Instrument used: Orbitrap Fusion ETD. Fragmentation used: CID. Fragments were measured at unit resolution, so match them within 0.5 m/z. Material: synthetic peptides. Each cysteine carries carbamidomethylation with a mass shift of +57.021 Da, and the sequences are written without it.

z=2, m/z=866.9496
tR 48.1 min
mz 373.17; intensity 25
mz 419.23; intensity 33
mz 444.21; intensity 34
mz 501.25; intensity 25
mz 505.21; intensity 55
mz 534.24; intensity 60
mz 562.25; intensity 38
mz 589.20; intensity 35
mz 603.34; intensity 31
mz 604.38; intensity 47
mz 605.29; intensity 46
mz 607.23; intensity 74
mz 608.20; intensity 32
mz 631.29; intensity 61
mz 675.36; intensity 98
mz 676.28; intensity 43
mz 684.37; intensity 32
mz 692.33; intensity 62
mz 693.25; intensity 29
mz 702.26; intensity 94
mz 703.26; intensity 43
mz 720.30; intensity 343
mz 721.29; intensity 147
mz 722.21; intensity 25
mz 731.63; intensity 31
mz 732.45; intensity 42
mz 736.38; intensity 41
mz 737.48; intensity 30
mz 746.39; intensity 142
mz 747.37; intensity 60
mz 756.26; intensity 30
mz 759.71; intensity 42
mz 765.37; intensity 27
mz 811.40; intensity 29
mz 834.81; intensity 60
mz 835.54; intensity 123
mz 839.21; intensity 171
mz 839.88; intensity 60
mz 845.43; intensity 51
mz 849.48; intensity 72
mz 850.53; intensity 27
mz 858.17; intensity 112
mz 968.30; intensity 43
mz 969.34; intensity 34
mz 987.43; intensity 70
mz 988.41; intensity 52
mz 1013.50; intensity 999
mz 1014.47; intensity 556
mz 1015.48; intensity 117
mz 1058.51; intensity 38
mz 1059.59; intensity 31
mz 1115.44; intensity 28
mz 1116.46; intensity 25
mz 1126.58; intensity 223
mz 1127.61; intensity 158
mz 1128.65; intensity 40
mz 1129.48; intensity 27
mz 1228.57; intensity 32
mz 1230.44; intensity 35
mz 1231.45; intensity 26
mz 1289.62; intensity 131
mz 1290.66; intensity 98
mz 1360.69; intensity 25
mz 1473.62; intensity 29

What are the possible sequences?
WDAAYLPAVAAVCVAR
P(correct): 99%

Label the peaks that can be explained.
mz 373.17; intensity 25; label b3
mz 419.23; intensity 33; label none
mz 444.21; intensity 34; label b4
mz 501.25; intensity 25; label none
mz 505.21; intensity 55; label y4
mz 534.24; intensity 60; label none
mz 562.25; intensity 38; label none
mz 589.20; intensity 35; label b5-H2O
mz 603.34; intensity 31; label none
mz 604.38; intensity 47; label y5
mz 605.29; intensity 46; label none
mz 607.23; intensity 74; label b5
mz 608.20; intensity 32; label b5 iso1
mz 631.29; intensity 61; label none
mz 675.36; intensity 98; label y6
mz 676.28; intensity 43; label y6 iso1
mz 684.37; intensity 32; label none
mz 692.33; intensity 62; label a6
mz 693.25; intensity 29; label none
mz 702.26; intensity 94; label b6-H2O
mz 703.26; intensity 43; label none
mz 720.30; intensity 343; label b6
mz 721.29; intensity 147; label b6 iso1
mz 722.21; intensity 25; label none
mz 731.63; intensity 31; label none
mz 732.45; intensity 42; label none
mz 736.38; intensity 41; label none
mz 737.48; intensity 30; label none
mz 746.39; intensity 142; label y7
mz 747.37; intensity 60; label y7 iso1
mz 756.26; intensity 30; label none
mz 759.71; intensity 42; label none
mz 765.37; intensity 27; label none
mz 811.40; intensity 29; label none
mz 834.81; intensity 60; label none
mz 835.54; intensity 123; label none
mz 839.21; intensity 171; label none
mz 839.88; intensity 60; label none
mz 845.43; intensity 51; label y8
mz 849.48; intensity 72; label none
mz 850.53; intensity 27; label none
mz 858.17; intensity 112; label precursor-H2O++
mz 968.30; intensity 43; label none
mz 969.34; intensity 34; label none
mz 987.43; intensity 70; label b9
mz 988.41; intensity 52; label b9 iso1
mz 1013.50; intensity 999; label y10
mz 1014.47; intensity 556; label y10 iso1
mz 1015.48; intensity 117; label none
mz 1058.51; intensity 38; label b10
mz 1059.59; intensity 31; label b10 iso1
mz 1115.44; intensity 28; label none
mz 1116.46; intensity 25; label none
mz 1126.58; intensity 223; label y11
mz 1127.61; intensity 158; label y11 iso1
mz 1128.65; intensity 40; label none
mz 1129.48; intensity 27; label b11
mz 1228.57; intensity 32; label b12
mz 1230.44; intensity 35; label none
mz 1231.45; intensity 26; label none
mz 1289.62; intensity 131; label y12
mz 1290.66; intensity 98; label y12 iso1
mz 1360.69; intensity 25; label y13
mz 1473.62; intensity 29; label none

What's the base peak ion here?
mz=1013.50; ion=y10; description=the last 10 residues (PAVAAVCVAR), charge 1+

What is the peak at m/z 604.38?
The annotation at m/z 604.38 is y5, which stands for the last 5 residues (VCVAR), charge 1+.